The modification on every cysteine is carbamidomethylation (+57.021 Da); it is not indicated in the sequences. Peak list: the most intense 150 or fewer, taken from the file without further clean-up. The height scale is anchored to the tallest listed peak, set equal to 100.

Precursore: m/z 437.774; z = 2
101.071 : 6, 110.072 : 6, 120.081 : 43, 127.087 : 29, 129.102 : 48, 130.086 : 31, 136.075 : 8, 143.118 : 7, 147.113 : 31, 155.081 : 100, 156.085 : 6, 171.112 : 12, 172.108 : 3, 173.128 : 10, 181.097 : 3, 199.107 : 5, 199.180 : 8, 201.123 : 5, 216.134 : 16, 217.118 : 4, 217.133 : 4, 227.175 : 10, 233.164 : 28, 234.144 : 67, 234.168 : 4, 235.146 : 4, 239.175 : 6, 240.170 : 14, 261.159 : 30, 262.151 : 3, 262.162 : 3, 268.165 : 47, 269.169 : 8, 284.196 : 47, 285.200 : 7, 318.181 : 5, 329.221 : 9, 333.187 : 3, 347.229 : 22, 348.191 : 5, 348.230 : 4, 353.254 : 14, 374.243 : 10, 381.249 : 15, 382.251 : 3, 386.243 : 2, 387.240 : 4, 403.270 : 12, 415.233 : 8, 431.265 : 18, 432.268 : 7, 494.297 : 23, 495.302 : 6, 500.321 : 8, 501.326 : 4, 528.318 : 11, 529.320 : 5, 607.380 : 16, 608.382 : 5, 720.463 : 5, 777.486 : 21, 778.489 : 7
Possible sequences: {"PGIIFISK": 0.99}
Measured neutral mass: 873.533 Da
Annotation: 155.081 b2, 234.144 y2, 129.102 y1-H2O, 268.165 b3, 284.196 internal GII, 120.081 imm F, 130.086 y1-NH3, 147.113 y1, 261.159 internal IF, 127.087 a2, 233.164 internal IF-CO, 494.297 y4, 347.229 y3, 777.486 y7, 431.265 internal GIIF, 216.134 y2-H2O, 607.380 y5, 381.249 b4, 240.170 a3, 353.254 a4, 171.112 internal GI, 528.318 b5, 227.175 internal II, 374.243 internal IIF, 173.128 internal IS-CO, 329.221 y3-H2O, 199.180 internal II-CO, 500.321 a5, 269.169 b3 isotope, 285.200 internal GII isotope, 143.118 internal GI-CO, 432.268 internal GIIF isotope, 778.489 y7 isotope, 156.085 b2 isotope, 495.302 y4 isotope, 201.123 internal IS, 720.463 y6, 608.382 y5 isotope, 529.320 b5 isotope, 348.191 internal FIS, 235.146 y2 isotope, 234.168 internal IF-CO isotope, 348.230 y3 isotope, 501.326 a5 isotope, 217.118 y2-NH3, 262.162 internal IF isotope, 382.251 b4 isotope

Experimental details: The analysed material came from Mus musculus. Recorded for this sample: strain: CD1; material: plasma; extract: heparin-bound fraction; health: normal pancreas. Protease for the digest: trypsin. Measurements were performed with Q Exactive as the instrument.